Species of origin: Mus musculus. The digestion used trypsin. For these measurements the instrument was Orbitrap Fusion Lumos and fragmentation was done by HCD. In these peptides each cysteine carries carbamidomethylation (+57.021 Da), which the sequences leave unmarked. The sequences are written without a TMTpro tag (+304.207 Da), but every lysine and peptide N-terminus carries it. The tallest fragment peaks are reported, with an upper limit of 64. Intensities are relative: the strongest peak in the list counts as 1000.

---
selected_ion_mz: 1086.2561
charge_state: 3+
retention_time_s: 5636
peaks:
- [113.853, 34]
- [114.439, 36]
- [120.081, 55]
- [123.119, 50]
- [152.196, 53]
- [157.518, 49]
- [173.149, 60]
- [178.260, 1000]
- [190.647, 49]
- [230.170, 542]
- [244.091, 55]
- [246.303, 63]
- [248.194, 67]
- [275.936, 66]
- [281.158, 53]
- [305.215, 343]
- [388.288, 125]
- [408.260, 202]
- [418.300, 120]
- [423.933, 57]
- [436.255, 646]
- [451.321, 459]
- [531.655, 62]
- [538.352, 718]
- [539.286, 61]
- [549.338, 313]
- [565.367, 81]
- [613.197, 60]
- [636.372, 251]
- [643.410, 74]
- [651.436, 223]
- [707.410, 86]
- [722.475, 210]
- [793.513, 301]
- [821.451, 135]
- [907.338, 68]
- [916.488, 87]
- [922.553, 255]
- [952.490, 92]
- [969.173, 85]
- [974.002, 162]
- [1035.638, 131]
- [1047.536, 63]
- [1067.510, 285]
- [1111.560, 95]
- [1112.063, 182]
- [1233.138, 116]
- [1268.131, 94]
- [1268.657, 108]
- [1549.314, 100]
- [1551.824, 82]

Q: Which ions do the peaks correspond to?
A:
451.321  y_1 +K
538.352  y_2 +S
651.436  y_3 +I
722.475  y_4 +A
793.513  y_5 +A
922.553  y_6 +E
1035.638  y_7 +I
436.255  b_1 +M
549.338  b_2 +L
636.372  b_3 +S
707.410  b_4 +A
821.451  b_5 +N
952.490  b_6 +M
1067.510  b_7 +D
916.488  b_11^2
974.002  b_12^2 +D
1047.536  b_13^2 +F
1111.560  b_14^2 +Q
408.260  a_1
244.091  int(DQ)
120.081  F immonium
305.215  whole tag
1112.063  b_14^2 M+1

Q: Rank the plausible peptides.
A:
- MLSANMDQGFKDFQIEAAISK	almost certain, 99%

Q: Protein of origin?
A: Very long-chain specific acyl-CoA dehydrogenase, mitochondrial (Acadvl, P50544), residues 400 to 420.

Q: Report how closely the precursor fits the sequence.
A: A theoretical m/z of 1086.2557 puts the error at +0.3 ppm.